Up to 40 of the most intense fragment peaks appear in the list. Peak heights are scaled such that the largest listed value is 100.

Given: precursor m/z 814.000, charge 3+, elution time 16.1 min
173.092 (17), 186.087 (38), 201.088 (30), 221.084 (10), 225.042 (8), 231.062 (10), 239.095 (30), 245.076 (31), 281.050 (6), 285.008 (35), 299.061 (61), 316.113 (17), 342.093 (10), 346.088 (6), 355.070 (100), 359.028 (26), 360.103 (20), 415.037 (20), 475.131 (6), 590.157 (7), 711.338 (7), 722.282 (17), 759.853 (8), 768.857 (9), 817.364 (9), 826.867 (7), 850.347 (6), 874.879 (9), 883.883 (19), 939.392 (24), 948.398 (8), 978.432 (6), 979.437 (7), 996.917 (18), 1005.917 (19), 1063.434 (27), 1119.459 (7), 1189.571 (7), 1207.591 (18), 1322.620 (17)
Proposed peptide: (+43.01)-AAEDDEDDDVDTKKQKTDEDD
Reliability: near certain, 99%
Alternative assignments: none in contention
PTMs: carbamylation on the N-terminus
Formula: C94H146N26O50
Explained intensity: 57%
Measured neutral mass: 2438.978 Da
Matched peaks:
186.09	b(2)
245.08	internal-ED
201.09	internal-AE
1063.43	y(18) 2+
939.39	y(16)-H2O 2+
360.10	y(3)-H2O
1005.92	y(17) 2+
883.88	y(15) 2+
1207.59	y(10)
996.92	y(17)-H2O 2+
173.09	internal-AE-CO
722.28	y(6)
1322.62	y(11)
316.11	internal-AED
231.06	y(2)-H2O
768.86	y(13) 2+
817.36	y(14)-H2O 2+
874.88	y(15)-H2O 2+
948.40	y(16) 2+
759.85	y(13)-H2O 2+
1119.46	y(19)-NH3 2+
979.44	y(8) isotope
711.34	y(12) 2+
1189.57	y(10)-H2O
978.43	y(8)
850.35	y(7)
475.13	y(4)-H2O
346.09	internal-DDD

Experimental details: This sample is of Homo sapiens origin. Experimental condition: material: lung tissue; clinical group: adjacent non-tumor lung; method: label-free LC-MS/MS, Q Exactive, basic reversed-phase fractionation; fraction: bRPLC fraction 04. How were the ions fragmented? By HCD.